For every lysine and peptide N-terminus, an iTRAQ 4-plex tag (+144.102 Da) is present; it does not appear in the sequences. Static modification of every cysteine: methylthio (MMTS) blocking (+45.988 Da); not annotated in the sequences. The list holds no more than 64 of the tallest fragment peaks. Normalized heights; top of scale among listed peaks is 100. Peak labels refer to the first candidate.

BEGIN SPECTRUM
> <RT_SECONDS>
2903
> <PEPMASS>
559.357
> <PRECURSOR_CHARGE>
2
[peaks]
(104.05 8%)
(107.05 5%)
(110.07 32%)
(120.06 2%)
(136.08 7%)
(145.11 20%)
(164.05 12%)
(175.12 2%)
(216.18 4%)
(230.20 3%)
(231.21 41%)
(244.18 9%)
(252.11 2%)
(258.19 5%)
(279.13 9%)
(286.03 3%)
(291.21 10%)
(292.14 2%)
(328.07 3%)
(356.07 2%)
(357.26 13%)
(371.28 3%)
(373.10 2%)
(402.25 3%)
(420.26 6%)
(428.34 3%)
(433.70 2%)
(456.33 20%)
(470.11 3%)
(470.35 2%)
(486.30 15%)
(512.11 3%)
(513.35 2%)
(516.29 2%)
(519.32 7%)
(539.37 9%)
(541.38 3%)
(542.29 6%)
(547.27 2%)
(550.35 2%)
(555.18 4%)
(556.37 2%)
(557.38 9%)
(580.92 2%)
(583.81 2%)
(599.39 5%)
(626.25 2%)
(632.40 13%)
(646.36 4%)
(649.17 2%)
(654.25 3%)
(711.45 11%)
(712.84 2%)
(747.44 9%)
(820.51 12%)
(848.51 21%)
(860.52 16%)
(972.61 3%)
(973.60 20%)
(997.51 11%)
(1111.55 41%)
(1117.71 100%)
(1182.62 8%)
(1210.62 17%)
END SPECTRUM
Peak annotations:
145.11  tag ion
230.20  a(1)
258.19  b(1)
291.21  y(1)
371.28  b(2)
402.25  y(2)-H2O
420.26  y(2)
486.30  b(3)
550.35  parent-H2O++
632.40  y(4)
747.44  y(5)
860.52  y(6)
1117.71  parent
Call: IIDVIEK - 45%; alternatively LLDLVEK - 15%; alternatively something unlisted - 40%
Neutral mass: 1116.699 Da

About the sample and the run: The study covers Triticum aestivum and Triticum turgidum subsp. durum. The protein sample was treated with trypsin for digestion. MS/MS acquired on Q Exactive HF.